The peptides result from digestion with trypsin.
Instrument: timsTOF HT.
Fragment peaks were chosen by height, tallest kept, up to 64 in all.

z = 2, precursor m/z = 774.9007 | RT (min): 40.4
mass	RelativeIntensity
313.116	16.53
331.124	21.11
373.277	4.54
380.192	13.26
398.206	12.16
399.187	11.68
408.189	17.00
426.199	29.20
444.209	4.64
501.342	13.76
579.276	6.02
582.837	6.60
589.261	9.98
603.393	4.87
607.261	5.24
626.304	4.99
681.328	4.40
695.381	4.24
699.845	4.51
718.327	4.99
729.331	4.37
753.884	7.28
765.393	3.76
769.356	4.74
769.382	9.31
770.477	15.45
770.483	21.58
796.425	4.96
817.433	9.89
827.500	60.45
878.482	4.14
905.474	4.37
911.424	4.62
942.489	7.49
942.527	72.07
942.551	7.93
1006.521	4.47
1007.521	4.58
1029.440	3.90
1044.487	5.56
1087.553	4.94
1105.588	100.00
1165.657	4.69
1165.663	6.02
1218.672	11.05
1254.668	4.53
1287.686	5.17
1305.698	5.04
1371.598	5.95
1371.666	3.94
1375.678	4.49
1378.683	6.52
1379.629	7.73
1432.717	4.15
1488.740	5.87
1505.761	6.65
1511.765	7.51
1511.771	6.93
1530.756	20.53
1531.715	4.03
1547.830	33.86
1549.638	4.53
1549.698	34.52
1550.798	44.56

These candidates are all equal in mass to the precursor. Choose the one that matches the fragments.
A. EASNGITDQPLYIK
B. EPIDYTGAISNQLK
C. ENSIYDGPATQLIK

Answer: C

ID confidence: secure, 99%
Ion assignments: 313.116 [b3-H2O], 331.124 [b3], 373.277 [y3], 398.206 [internal-PATQ], 426.199 [b4-H2O], 444.209 [b4], 501.342 [y4], 589.261 [b5-H2O], 770.477 [y7], 827.500 [y8], 942.527 [y9], 1105.588 [y10], 1218.672 [y11], 1287.686 [y12-H2O], 1305.698 [y12]